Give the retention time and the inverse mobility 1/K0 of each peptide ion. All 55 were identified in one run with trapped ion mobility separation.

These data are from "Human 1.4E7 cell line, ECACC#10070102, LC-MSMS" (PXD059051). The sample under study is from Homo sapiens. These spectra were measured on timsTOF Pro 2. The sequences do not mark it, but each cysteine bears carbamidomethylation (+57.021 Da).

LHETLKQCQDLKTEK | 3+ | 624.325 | 7.8 min | 0.861
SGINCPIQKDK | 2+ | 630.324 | 7.8 min | 0.916
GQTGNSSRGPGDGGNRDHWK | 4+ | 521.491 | 4.5 min | 0.764
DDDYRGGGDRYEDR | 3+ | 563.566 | 6.6 min | 0.794
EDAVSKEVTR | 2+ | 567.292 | 6.6 min | 0.853
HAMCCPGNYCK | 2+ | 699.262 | 7.5 min | 0.915
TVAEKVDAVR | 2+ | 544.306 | 8.7 min | 0.857
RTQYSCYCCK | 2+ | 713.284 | 7.2 min | 0.942
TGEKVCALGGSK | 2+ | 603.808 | 7.2 min | 0.880
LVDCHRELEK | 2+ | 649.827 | 6.4 min | 0.908
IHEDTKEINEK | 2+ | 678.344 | 4.7 min | 0.946
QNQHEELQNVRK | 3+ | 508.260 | 5.2 min | 0.760
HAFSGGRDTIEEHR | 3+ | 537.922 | 6.9 min | 0.770
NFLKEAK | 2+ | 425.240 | 8.7 min | 0.776
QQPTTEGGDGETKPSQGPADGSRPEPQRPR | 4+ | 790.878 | 7.6 min | 0.943
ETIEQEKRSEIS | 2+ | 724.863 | 8.6 min | 0.963
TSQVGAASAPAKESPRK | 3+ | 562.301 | 4.8 min | 0.844
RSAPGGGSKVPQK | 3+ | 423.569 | 3.1 min | 0.765
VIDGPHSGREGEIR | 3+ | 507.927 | 7.5 min | 0.794
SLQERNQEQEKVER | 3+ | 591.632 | 5.0 min | 0.806
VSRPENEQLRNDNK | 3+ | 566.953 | 4.9 min | 0.758
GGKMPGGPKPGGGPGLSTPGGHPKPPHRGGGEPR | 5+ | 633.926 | 8.5 min | 0.946
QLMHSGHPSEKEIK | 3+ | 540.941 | 5.4 min | 0.800
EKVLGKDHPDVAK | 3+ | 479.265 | 5.6 min | 0.769
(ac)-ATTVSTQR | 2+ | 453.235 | 8.8 min | 0.777
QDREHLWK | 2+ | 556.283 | 8.9 min | 0.840
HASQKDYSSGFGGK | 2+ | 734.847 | 6.4 min | 0.962
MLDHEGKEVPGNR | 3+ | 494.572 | 7.2 min | 0.773
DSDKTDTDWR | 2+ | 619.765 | 8.6 min | 0.893
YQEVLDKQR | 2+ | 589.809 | 8.5 min | 0.891
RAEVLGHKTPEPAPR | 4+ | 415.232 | 7.9 min | 0.771
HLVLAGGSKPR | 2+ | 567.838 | 7.1 min | 0.923
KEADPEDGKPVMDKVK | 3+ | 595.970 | 8.5 min | 0.845
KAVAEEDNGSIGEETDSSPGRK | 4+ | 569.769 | 8.1 min | 0.797
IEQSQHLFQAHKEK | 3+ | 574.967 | 8.0 min | 0.822
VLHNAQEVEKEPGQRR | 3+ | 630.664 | 5.8 min | 0.845
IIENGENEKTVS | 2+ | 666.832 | 8.1 min | 0.904
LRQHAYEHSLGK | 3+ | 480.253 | 4.8 min | 0.758
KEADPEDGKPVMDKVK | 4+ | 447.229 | 8.5 min | 0.764
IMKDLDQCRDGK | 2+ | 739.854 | 7.6 min | 0.991
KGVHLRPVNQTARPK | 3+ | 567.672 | 5.3 min | 0.811
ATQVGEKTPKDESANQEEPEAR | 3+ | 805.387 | 6.8 min | 0.900
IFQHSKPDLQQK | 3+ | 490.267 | 8.8 min | 0.774
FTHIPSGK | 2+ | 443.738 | 8.6 min | 0.788
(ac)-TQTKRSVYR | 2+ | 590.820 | 5.7 min | 0.893
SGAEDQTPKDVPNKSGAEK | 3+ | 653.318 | 5.5 min | 0.872
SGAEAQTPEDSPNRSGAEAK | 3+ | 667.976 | 5.5 min | 0.784
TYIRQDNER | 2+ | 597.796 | 4.6 min | 0.872
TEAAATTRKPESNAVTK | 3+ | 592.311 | 4.5 min | 0.823
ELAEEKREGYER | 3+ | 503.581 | 6.0 min | 0.768
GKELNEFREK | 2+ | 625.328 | 7.7 min | 0.918
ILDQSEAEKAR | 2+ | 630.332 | 8.6 min | 0.947
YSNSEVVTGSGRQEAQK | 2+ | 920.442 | 7.8 min | 1.163
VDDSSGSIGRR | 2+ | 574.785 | 4.6 min | 0.880
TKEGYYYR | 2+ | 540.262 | 8.3 min | 0.842